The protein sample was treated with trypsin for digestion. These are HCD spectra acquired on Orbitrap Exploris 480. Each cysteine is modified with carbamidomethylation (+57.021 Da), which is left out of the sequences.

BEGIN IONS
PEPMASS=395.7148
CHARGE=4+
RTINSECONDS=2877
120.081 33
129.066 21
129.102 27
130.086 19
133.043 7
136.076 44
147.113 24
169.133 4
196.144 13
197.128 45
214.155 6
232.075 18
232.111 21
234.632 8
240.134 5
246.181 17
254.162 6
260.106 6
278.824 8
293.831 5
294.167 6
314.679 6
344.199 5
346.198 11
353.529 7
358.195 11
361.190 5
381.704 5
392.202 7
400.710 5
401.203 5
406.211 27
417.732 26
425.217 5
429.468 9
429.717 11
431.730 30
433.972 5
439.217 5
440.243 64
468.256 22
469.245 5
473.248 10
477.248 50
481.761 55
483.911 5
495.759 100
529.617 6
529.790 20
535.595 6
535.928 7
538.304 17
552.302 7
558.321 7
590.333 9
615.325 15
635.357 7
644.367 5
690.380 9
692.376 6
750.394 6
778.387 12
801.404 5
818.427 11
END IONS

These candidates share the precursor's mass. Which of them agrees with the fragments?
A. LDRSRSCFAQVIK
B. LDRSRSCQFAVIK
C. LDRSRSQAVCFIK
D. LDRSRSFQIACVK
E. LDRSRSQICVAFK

Option D: LDRSRSFQIACVK.

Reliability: 99%
Fragment annotation: 120.081 -> immonium F; 129.102 -> y(1)-H2O; 130.086 -> y(1)-NH3; 133.043 -> immonium C(cam); 147.113 -> y(1); 246.181 -> y(2); 314.679 -> b(5) 2+; 358.195 -> b(6) 2+; 406.211 -> y(3); 431.730 -> b(7) 2+; 477.248 -> y(4); 495.759 -> b(8) 2+; 552.302 -> b(9) 2+; 590.333 -> y(5)